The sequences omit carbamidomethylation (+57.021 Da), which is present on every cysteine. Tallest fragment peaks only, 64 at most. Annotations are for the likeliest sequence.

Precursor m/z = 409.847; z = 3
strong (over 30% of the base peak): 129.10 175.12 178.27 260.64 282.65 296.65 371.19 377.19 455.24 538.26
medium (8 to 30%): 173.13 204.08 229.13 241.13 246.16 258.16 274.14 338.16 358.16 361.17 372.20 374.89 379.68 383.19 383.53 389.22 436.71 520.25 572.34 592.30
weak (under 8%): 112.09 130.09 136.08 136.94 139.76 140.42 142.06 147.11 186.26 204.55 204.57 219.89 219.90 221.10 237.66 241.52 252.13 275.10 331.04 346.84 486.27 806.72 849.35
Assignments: 175.12 = y1, 246.16 = y2, 538.26 = y4, 338.16 = y5²⁺, 258.16 = b2, 372.20 = b3, 229.13 = y2-NH3, 520.25 = y4-H2O, 379.68 = y6-H3PO4²⁺, 436.71 = y7-H3PO4²⁺, 241.13 = b2-NH3, 455.24 = b4-H3PO4, 592.30 = b5-H3PO4, 296.65 = b5-H3PO4²⁺, 361.17 = b6-H3PO4²⁺, 377.19 = precursor-H3PO4³⁺, 112.09 = imm. R-NH3, 136.08 = imm. Y
Candidate sequences:
* TRNT(+79.97)HEYAR: 99%
Modifications: phosphorylation on T4
Chemical formula: C47H75N18O19P
Monoisotopic mass: 1226.5193 Da
Neutral mass: 1226.519 Da

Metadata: The study's record names Saccharomyces cerevisiae and Homo sapiens. Conditions of this sample: extract: phosphopeptides (Fe(III)-IMAC enrichment). Data were collected on Orbitrap Fusion Lumos.